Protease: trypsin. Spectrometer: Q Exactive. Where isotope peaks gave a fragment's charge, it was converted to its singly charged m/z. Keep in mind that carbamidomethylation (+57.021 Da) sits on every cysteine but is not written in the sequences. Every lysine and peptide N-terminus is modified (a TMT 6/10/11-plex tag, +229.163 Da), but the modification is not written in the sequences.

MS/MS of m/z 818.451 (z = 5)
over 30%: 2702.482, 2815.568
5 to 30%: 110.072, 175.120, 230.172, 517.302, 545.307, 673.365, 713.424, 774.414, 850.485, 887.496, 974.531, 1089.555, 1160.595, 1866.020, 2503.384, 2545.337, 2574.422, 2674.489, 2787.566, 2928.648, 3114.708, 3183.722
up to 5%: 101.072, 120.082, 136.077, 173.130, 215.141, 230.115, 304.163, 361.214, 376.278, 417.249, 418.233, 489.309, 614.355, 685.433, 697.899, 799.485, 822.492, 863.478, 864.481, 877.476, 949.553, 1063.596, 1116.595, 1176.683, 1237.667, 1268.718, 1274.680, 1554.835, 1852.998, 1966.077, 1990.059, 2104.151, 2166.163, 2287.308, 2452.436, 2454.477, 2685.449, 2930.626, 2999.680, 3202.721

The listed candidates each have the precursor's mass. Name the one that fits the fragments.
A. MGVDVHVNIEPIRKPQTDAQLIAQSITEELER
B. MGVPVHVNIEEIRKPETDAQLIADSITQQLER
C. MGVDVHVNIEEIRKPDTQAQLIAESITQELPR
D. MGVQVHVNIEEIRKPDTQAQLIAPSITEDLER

The answer is B. Matched b and y ion counts: 6 for A, 27 for B, 5 for C and 7 for D.

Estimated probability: 99%
Fragment ions:
* 101.07 = imm(Q)
* 110.07 = imm(H)
* 175.12 = y1
* 215.14 = int. IT
* 230.12 = int. TQ
* 230.17 = whole tag
* 304.16 = y2
* 361.21 = b1
* 417.25 = y3
* 418.23 = b2
* 489.31 = a3
* 517.30 = b3
* 545.31 = y4
* 614.36 = b4
* 673.37 = y5
* 685.43 = a5
* 713.42 = b5
* 774.41 = y6
* 822.49 = a6
* 850.49 = b6
* 887.50 = y7
* 949.55 = b7
* 974.53 = y8
* 1063.60 = b8
* 1089.56 = y9
* 1160.60 = y10
* 1176.68 = b9
* 2287.31 = b16
* 2503.38 = b18
* 2574.42 = b19
* 2674.49 = a20
* 2685.45 = b20-NH3
* 2702.48 = b20
* 2787.57 = a21
* 2815.57 = b21
* 2928.65 = b22
* 2999.68 = b23
* 3114.71 = b24
* 3183.72 = b25-H2O